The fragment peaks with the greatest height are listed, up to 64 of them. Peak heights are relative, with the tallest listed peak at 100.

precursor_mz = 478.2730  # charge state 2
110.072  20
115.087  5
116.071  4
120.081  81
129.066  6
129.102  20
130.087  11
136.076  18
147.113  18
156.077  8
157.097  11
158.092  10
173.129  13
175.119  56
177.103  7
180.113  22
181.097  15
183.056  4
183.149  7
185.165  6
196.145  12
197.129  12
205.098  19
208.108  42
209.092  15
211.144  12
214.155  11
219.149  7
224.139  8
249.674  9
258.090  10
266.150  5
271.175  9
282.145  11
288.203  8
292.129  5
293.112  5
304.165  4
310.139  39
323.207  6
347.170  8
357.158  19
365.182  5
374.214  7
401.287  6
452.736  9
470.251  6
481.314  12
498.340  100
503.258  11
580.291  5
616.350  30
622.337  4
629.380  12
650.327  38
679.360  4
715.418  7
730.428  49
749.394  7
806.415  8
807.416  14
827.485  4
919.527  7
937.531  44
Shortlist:
#1 QPTMPLIR	firm, 99%
Theoretical neutral mass: 954.5321 Da
Mass error: -0.7 ppm
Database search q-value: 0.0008
Protein: Double-strand break repair protein (LOC118263515, A0A2H1WIB5)
Stretches of unproven order: none
Ion assignments:
158.092 → y1-NH3
175.119 → y1
183.149 → PL-CO internal
208.108 → b2-H2O
209.092 → b2-NH3
211.144 → PL internal
249.674 → y4(2+)
271.175 → y2-NH3
288.203 → y2
310.139 → b3-NH3
401.287 → y3
481.314 → y4-NH3
498.340 → y4
629.380 → y5
650.327 → b6-H2O
730.428 → y6
827.485 → y7

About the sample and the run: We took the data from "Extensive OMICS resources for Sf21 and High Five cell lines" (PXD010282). Species listed for the study: Spodoptera frugiperda and Trichoplusia ni. Sample conditions: strain: Sf21; material: cells; extract: tryptic peptides, high pH reversed-phase prefractionated; method: MaxQuant Andromeda peak list, HCD FTMS. Protein digestion was performed with trypsin. Multiply charged fragments may be listed at their singly charged m/z, since the data were charge-deconvoluted.